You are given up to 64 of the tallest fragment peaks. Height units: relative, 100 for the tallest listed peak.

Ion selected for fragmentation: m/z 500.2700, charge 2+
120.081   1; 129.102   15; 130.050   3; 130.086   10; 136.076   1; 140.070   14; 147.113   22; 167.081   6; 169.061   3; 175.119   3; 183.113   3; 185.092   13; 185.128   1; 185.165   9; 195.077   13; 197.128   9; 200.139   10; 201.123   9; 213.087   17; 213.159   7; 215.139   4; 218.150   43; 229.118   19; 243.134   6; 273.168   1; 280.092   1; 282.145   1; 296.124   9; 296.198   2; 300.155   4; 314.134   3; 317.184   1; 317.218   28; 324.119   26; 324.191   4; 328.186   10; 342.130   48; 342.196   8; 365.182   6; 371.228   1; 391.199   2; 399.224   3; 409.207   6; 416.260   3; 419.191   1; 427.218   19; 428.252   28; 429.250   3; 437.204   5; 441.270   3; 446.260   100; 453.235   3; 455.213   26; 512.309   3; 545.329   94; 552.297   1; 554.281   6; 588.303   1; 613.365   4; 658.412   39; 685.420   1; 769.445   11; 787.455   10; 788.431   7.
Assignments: 147.11 is y_1 | 218.15 is y_2 | 317.22 is y_3 | 446.26 is y_4 | 545.33 is y_5 | 273.17 is y_5²⁺ | 658.41 is y_6 | 787.46 is y_7 | 213.09 is b_2 | 342.13 is b_3 | 455.21 is b_4 | 554.28 is b_5 | 129.10 is y_1-H2O | 130.09 is y_1-NH3 | 200.14 is y_2-H2O | 201.12 is y_2-NH3 | 428.25 is y_4-H2O | 769.45 is y_7-H2O | 195.08 is b_2-H2O | 324.12 is b_3-H2O | 437.20 is b_4-H2O | 185.09 is a_2 | 314.13 is a_3 | 427.22 is a_4 | 185.17 is internal LV-CO | 213.16 is internal LV | 215.14 is internal EL-CO | 229.12 is internal VE | 243.13 is internal EL | 282.15 is internal EVA-H2O | 300.16 is internal EVA | 328.19 is internal VEV | 399.22 is internal VEVA | 441.27 is internal LVEV
Interpretation: [Gln->pyro-Glu]-QTELVEVAK
How sure: firm
Chemical formula: C44H74N10O16 | Precursor error: -3.0 ppm | Share of listed intensity explained: 86% | From protein: Protein FAM221B (FAM221B, A6H8Z2) | Position in protein: 211-219 | Species: Homo sapiens | Observed mass: 998.525 Da | Residues whose order the peaks leave open: Q1-T2

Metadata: In terms of species, the sample is from Homo sapiens. The protease here was trypsin. Note that fragmentation was by HCD.